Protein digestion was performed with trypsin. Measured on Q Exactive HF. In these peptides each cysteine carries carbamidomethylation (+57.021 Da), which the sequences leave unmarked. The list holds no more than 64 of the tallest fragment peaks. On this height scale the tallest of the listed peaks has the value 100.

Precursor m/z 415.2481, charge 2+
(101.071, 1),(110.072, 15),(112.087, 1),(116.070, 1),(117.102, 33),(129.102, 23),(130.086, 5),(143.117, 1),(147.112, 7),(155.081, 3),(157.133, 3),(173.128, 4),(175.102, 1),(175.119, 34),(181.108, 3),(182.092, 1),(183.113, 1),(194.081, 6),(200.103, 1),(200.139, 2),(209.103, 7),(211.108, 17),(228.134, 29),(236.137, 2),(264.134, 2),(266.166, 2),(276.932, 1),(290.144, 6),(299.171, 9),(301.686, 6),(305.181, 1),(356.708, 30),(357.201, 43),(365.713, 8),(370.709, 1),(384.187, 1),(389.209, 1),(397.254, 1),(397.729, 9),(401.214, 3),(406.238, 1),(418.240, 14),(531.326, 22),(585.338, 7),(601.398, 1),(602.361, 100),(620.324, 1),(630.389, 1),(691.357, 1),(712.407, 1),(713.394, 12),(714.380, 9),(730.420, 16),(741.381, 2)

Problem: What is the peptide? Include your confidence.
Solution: {"VQALKDR": 0.99}

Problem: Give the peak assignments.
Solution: {"602.361": "y5", "357.201": "y6-NH3++", "175.119": "y1", "356.708": "y6-H2O++", "228.134": "b2", "531.326": "y4", "211.108": "b2-NH3", "730.420": "y6", "418.240": "y3", "713.394": "y6-NH3", "299.171": "b3", "365.713": "y6++", "585.338": "y5-NH3", "290.144": "y2", "301.686": "y5++", "401.214": "y3-NH3", "266.166": "y4++", "200.139": "a2", "112.087": "immonium R-NH3", "200.103": "internal QA", "712.407": "y6-H2O", "101.071": "immonium Q", "406.238": "prec-H2O++"}

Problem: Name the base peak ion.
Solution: The signal at m/z 602.361 corresponds to y5, namely the last 5 residues (ALKDR), charge 1+.